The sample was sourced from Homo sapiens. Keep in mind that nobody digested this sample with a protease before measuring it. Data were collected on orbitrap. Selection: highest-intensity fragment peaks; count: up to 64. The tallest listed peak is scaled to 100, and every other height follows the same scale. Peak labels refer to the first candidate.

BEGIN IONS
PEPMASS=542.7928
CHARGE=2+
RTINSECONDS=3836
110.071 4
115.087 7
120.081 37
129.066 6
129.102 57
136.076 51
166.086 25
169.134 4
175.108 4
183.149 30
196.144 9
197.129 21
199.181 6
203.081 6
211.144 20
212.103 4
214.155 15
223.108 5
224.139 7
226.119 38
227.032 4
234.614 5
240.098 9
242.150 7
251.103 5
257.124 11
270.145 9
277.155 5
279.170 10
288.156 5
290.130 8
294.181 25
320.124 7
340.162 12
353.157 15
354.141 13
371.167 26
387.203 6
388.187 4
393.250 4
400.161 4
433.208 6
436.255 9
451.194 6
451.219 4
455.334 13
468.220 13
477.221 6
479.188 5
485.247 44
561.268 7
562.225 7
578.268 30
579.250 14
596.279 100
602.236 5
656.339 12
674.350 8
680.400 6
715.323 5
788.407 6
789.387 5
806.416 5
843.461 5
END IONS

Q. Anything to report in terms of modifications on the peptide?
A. No, nothing to report.

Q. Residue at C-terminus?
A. Phenylalanine (F).

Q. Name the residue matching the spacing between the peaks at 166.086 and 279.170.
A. Observed difference: 113.084. Matching residue: leucine or isoleucine (L/I). Residue mass: 113.084.

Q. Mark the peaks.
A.
- y1, 166.086
- y2, 279.170
- b2, 257.124
- b3, 371.167
- b4, 468.220
- b5, 596.279
- b7, 806.416
- b2-NH3, 240.098
- b3-H2O, 353.157
- b3-NH3, 354.141
- b4-NH3, 451.194
- b5-H2O, 578.268
- b5-NH3, 579.250
- b7-H2O, 788.407
- b7-NH3, 789.387
- QNP internal, 340.162
- PQPL internal, 436.255
- immonium F, 120.081

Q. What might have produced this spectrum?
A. QQNPQPLIF
Probability correct: 99%

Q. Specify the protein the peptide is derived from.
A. AH receptor-interacting protein (AIP, O00170), residues 142 to 150.

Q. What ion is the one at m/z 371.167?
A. Ion: b3. m/z: 371.167. Corresponds to the first 3 residues (QQN), charge 1+.

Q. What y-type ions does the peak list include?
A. y1 and y2.